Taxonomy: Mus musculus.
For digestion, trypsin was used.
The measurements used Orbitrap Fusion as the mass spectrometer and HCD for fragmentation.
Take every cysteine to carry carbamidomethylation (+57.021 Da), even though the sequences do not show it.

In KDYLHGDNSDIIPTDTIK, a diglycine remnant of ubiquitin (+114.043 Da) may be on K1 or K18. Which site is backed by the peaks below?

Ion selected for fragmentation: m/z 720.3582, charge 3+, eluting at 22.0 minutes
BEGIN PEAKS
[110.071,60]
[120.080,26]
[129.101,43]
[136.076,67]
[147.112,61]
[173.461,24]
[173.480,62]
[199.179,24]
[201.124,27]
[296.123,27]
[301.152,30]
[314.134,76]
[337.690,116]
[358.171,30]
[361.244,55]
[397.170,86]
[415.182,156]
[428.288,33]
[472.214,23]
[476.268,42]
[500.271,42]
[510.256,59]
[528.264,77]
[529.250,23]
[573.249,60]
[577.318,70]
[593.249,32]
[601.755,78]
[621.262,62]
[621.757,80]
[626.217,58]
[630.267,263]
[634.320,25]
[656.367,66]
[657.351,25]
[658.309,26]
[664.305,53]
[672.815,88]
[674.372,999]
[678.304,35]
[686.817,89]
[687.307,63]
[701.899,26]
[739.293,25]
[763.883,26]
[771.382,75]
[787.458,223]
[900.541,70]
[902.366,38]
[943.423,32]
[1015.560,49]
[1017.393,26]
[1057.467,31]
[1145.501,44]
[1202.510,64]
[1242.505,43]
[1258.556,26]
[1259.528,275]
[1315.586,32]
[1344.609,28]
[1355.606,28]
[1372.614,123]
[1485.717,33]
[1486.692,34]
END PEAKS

Take b10(2+) at 630.267, y6 at 674.372 and b10 at 1259.528: this evidence fits K1 and not K18. The site is K1, that is, K[+114.0429]DYLHGDNSDIIPTDTIK.

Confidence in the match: confident, 99%
Fragment matches: 110.071 (Imm-H); 129.101 (y1-H2O); 136.076 (Imm-Y); 147.112 (y1); 296.123 (int. PTD-H2O); 314.134 (int. PTD); 337.690 (y6(2+)); 358.171 (b2); 361.244 (y3); 415.182 (int. PTDT); 472.214 (b7(2+)); 476.268 (y4); 528.264 (int. PTDTI); 577.318 (y5); 621.262 (b10-H2O(2+)); 621.757 (b10-NH3(2+)); 630.267 (b10(2+)); 634.320 (b4); 656.367 (y6-H2O); 657.351 (y6-NH3); 674.372 (y6); 678.304 (b11-NH3(2+)); 686.817 (b11(2+)); 771.382 (b5); 787.458 (y7); 900.541 (y8); 943.423 (b7); 1015.560 (y9); 1057.467 (b8); 1242.505 (b10-NH3); 1259.528 (b10); 1344.609 (a11); 1372.614 (b11)